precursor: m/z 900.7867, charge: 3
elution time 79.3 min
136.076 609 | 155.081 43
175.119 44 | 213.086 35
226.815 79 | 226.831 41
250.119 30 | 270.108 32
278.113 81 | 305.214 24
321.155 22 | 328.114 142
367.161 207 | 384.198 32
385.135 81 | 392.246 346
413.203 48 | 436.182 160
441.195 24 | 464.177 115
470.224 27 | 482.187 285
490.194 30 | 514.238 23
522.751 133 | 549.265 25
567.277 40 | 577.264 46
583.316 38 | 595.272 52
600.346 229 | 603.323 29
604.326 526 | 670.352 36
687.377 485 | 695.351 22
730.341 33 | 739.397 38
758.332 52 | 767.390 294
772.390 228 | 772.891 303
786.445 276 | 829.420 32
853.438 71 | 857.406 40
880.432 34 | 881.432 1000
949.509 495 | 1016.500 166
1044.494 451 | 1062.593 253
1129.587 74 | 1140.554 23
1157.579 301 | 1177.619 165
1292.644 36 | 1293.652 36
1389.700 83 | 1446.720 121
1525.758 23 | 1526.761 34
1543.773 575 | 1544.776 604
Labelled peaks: 175.119 (y1) | 600.346 (y5) | 687.377 (y6) | 786.445 (y7) | 949.509 (y8) | 1062.593 (y9) | 1177.619 (y10) | 1292.644 (y11) | 1389.700 (y12) | 695.351 (y12^2) | 1446.720 (y13) | 1543.773 (y14) | 772.390 (y14^2) | 392.246 (b1) | 604.326 (b3) | 767.390 (b4) | 881.432 (b5) | 1044.494 (b6) | 1157.579 (b7) | 583.316 (y5-NH3) | 670.352 (y6-NH3) | 1525.758 (y14-H2O) | 1140.554 (b7-NH3) | 1293.652 (b9-H2O) | 739.397 (a4) | 853.438 (a5) | 1016.500 (a6) | 1129.587 (a7) | 155.081 (int PG) | 213.086 (int PD) | 250.119 (int YN-CO) | 270.108 (int GPD) | 278.113 (int YN) | 328.114 (int PDD) | 367.161 (int PGPD) | 385.135 (int GPDD) | 441.195 (int PDDI) | 482.187 (int PGPDD) | 490.194 (int PDYN) | 595.272 (int PGPDDI) | 136.076 (imm. Y) | 305.214 (whole tag) | 772.891 (y14^2 M+1) | 1526.761 (y14-H2O M+1) | 1544.776 (y14 M+1)
Top hit: [TMTpro]-SPDYNYLPGPDDIYVSPSQIR [0.99]
Elemental formula: C116[13C]7H183N27[15N]2O39 | Explained intensity: 90% | Bond coverage: 16 of 20 | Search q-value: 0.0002 | Taxon: Bdellovibrio bacteriovorus

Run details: The sample is from Bdellovibrio bacteriovorus HD100. The sample: strain: HD100 and K-12 MG1655; material: cell pellet; genotype: wild type; medium: Ca/HEPES buffer. Protein cleavage by trypsin. Source instrument: Orbitrap Fusion Lumos.